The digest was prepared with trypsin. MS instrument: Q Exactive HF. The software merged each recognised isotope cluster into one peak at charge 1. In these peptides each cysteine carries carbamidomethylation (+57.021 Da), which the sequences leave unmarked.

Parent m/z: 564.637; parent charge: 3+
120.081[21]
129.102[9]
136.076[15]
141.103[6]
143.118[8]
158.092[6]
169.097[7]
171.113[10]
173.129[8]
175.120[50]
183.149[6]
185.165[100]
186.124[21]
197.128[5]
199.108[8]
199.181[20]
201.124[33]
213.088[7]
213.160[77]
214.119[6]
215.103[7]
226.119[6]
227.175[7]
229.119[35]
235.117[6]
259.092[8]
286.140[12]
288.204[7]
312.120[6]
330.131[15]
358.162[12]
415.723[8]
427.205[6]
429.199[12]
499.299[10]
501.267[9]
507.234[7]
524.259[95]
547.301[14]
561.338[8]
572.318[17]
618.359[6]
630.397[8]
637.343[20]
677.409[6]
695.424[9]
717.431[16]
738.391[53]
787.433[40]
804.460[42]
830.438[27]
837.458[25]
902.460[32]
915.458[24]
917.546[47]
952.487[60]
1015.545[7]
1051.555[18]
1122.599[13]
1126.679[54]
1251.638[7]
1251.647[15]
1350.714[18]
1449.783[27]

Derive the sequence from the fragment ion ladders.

The precursor is at m/z 564.637, its charge is 3+, and its neutral mass is 1690.889 Da.

y series, C-terminal end first, starting from the mass of water plus a proton (19.018):
y1 175.120: +156.102 = R
y3 427.205: +252.085 = a gap that could be D + H
y4 524.259: +97.054 = P
y5 637.343: +113.084 = L/I
y6 738.391: +101.048 = T
y7 837.458: +99.067 = V
y8 952.487: +115.029 = D
y9 1051.555: +99.068 = V
y10 1122.599: +71.044 = A
y11 1251.638: +129.039 = E
Whole peptide (MH+) minus the last y ion: 440.26 = a gap of unknown composition

Result: {440.26}EAVDVTLP{252.085}R, incomplete where a mass is shown. Mass does not tell L from I, so L stands for either.

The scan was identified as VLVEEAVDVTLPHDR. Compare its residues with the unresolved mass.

440.26 Da is VLVE, whose residues add up to 440.263.
252.085 Da is HD, whose residues add up to 252.086.
The whole peptide comes to 1690.889 Da, against 1690.889 measured.

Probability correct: 99%
Fragment ions:
ion	m/z
internal AV-CO	143.118
y1-NH3	158.092
internal AV	171.113
internal VT-CO	173.129
y1	175.120
a2	185.165
internal VT	201.124
b2	213.160
internal VD	215.103
internal VE	229.119
internal PH	235.117
internal EE	259.092
internal AVD	286.140
internal EEA-H2O	312.120
internal EEA	330.131
internal VEE	358.162
y3	427.205
internal VEEA	429.199
y4-NH3	507.234
y4	524.259
y5	637.343
y6	738.391
y7	837.458
y8	952.487
y9	1051.555
y10	1122.599
y11	1251.638